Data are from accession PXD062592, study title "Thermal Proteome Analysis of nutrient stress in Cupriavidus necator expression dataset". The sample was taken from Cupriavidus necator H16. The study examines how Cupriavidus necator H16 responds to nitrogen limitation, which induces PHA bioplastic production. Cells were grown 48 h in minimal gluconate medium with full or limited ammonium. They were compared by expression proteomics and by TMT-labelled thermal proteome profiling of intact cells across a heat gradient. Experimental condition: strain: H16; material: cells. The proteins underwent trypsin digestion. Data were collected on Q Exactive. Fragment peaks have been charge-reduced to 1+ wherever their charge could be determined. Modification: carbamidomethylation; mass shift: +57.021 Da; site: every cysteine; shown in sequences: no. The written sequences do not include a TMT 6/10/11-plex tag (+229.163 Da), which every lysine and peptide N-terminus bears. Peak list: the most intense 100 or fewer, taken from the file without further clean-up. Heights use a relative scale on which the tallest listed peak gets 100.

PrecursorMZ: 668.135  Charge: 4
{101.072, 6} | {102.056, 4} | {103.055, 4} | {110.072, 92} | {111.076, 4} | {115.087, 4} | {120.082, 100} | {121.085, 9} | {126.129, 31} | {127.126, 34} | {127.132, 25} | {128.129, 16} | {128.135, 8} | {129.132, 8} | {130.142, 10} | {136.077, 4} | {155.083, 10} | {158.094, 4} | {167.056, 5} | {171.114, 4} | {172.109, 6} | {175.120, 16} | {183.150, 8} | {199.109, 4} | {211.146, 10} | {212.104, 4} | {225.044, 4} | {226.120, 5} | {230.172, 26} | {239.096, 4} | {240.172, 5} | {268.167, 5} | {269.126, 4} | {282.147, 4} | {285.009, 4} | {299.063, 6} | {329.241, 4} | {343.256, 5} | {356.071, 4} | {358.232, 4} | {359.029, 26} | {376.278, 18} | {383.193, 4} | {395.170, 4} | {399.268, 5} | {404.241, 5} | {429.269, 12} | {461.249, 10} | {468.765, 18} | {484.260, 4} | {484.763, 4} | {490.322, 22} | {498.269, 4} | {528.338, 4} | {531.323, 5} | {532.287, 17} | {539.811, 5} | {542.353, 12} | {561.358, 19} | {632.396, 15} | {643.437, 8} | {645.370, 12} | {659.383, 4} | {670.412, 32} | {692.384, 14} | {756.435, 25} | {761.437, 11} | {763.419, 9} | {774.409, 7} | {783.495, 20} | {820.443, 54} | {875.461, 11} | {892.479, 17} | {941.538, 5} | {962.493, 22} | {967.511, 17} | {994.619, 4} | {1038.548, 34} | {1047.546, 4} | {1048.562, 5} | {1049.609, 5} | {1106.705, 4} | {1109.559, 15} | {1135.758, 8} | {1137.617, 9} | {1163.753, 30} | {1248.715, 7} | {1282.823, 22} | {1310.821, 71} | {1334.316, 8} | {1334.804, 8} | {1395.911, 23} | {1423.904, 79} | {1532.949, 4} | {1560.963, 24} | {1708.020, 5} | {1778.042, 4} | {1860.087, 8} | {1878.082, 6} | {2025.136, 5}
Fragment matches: y1 at 175.12, y5 at 461.25, y6 at 532.29, y7 at 645.37, y8 at 774.41, y9 at 875.46, y10 at 962.49, y11 at 1109.56, b1 at 329.24, b3 at 528.34, b5^2+ at 399.27, b9 at 1163.75, b10 at 1310.82, b11 at 1423.90, b12 at 1560.96, b13 at 1708.02, b16 at 2025.14, y1-NH3 at 158.09, b14-NH3 at 1778.04, b15-H2O at 1878.08, a9 at 1135.76, a10 at 1282.82, a11 at 1395.91, internal-PG at 155.08, internal-GL at 171.11, internal-PGL at 268.17, Imm-Q at 101.07, Imm-E at 102.06, Imm-H at 110.07, Imm-F at 120.08, intact tag at 230.17, tag reporter at 126.13, tag reporter at 127.13, tag reporter at 127.13, tag reporter at 128.13, tag reporter at 128.14, tag reporter at 129.13, tag reporter at 130.14, Imm-H isotope at 111.08, Imm-F isotope at 121.09
Top candidate: VAQLRPGLVFLHFSTELAGASAR (prob. 99%)
Molecular formula: C119[13C]4H198N33[15N]O32 | Theoretical neutral mass: 2668.5016 Da | Explained intensity: 57% | From protein: Flp pilus assembly ATPase (cpaE2, Q0K4T7) | Protein positions: 41-63 | Protein's organism: Cupriavidus necator | Measured neutral mass: 2668.511 Da